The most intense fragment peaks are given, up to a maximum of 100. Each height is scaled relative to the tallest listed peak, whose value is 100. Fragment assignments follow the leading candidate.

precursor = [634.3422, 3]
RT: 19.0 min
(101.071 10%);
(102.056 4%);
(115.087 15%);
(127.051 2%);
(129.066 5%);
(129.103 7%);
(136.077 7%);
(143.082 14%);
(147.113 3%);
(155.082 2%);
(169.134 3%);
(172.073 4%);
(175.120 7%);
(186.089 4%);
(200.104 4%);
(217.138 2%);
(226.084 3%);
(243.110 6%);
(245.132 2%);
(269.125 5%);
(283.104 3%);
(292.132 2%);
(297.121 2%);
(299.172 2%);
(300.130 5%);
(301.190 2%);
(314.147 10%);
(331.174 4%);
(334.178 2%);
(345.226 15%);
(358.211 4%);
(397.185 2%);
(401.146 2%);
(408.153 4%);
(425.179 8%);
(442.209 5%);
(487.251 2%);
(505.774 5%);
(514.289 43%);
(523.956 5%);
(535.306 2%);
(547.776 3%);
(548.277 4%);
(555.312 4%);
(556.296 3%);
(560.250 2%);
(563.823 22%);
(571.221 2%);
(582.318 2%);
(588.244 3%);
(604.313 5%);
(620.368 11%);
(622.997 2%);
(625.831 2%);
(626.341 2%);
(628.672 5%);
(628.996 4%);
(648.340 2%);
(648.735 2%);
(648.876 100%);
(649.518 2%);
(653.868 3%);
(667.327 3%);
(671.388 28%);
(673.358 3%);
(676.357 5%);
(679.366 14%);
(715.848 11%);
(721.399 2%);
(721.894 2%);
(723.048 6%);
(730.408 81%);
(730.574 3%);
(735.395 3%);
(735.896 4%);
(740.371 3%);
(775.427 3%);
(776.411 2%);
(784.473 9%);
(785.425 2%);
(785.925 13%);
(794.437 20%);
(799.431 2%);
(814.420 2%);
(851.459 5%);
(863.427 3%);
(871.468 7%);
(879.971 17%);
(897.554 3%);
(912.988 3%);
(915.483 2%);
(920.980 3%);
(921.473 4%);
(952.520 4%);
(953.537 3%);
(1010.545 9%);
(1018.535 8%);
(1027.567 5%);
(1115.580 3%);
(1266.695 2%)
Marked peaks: [(101.071, "imm. Q"), (115.087, "a2"), (129.066, "AG internal"), (136.077, "imm. Y"), (143.082, "b2"), (172.073, "GN internal"), (175.120, "y1"), (200.104, "b3"), (243.110, "NQ internal"), (292.132, "QY internal"), (297.121, "b4-NH3"), (300.130, "GNQ internal"), (314.147, "b4"), (334.178, "YGL internal"), (345.226, "y3"), (425.179, "b5-NH3"), (442.209, "b5"), (505.774, "y9-NH3^2"), (514.289, "y9^2"), (555.312, "y10-NH3^2"), (563.823, "y10^2"), (588.244, "b6-NH3"), (620.368, "y11^2"), (648.876, "y12^2"), (721.399, "y13-H2O^2"), (721.894, "y13-NH3^2"), (730.408, "y13^2"), (785.425, "y14-H2O^2"), (785.925, "y14-NH3^2"), (794.437, "y14^2"), (814.420, "y7-NH3"), (851.459, "y15^2"), (879.971, "y16^2"), (915.483, "y17^2"), (1010.545, "y9-NH3"), (1027.567, "y9")]
Likeliest peptide: AAGNQYGLVPVQSRDGIR
Probability: 0.99
Mods: none; Elemental formula: C81H133N27O26; Calculated mass: 1899.9915 Da; Error: +7.0 ppm; Share of listed intensity explained: 65%; Bonds covered: 11 of 17; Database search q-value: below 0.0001; Order taken from the database: P10-D15, G16-I17

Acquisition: The sample was obtained from Acididesulfobacillus acetoxydans. The sample: strain: DSM 29876; material: cells; medium: anoxic basal medium with glycerol and yeast extract; time: mid-exponential phase; treatment: sulfate as electron acceptor (20 mM sulfate). The proteins had been digested by trypsin. The spectra come from Orbitrap Exploris 480, and fragmentation was by HCD.